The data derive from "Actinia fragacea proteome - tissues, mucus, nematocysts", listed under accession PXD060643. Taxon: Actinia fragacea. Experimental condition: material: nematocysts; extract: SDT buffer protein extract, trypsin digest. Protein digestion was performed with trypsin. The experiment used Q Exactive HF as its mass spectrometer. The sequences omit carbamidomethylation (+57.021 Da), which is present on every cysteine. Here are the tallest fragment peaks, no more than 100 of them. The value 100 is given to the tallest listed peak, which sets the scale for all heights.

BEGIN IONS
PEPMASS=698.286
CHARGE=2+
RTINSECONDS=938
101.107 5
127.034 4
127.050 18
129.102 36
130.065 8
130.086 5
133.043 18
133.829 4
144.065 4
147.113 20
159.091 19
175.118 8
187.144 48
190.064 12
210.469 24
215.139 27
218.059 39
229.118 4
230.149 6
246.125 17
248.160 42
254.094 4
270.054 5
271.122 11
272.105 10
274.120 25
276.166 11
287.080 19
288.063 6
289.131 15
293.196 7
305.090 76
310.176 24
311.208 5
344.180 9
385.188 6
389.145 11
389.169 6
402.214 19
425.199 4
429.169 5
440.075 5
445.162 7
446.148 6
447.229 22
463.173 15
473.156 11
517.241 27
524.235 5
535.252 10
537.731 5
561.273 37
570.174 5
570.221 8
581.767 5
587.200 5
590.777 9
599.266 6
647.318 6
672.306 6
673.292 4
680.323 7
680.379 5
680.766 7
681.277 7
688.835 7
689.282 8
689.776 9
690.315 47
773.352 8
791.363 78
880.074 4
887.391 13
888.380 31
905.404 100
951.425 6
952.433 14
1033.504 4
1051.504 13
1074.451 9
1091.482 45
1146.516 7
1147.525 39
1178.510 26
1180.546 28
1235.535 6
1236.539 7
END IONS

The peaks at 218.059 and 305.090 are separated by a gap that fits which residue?
Observed difference: 87.031. Matching residue: serine (S). Residue mass: 87.032.

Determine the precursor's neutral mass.
1394.557 Da, which is the difference m/z − 1.00728 multiplied by 2.

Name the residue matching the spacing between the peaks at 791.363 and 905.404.
A gap of 114.041 fits asparagine (N), residue mass 114.043.

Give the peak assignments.
y8 at 905.40, y7 at 791.36, b3 at 305.09, y6 at 690.32, y9 at 1091.48, b2 at 218.06, y5 at 561.27, y8-NH3 at 888.38, y10 at 1178.51, SW internal at 274.12, y4 at 447.23, b3-H2O at 287.08, imm(W) at 159.09, a1 at 133.04, SW-CO internal at 246.13, y8-H2O at 887.39, a2 at 190.06, b4-H2O at 473.16, y2 at 276.17, precursor-NH3^2+ at 689.78, y9-NH3 at 1074.45, y1 at 175.12, y7-H2O at 773.35, precursor-H2O^2+ at 689.28, y11 isotope at 1236.54, y6-H2O at 672.31, y11 at 1235.54, b5-H2O at 587.20, y9-NH3^2+ at 537.73, y6-NH3 at 673.29

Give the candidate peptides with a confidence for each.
{"CGSWNTENGNTR": "90%"}

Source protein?
Collagen alpha-1(II) chain-like (LOC116304829, A0A6P8IX03, Actinia tenebrosa), residues 225 to 236; number of other genes with the same peptide: 1.

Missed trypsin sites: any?
None present.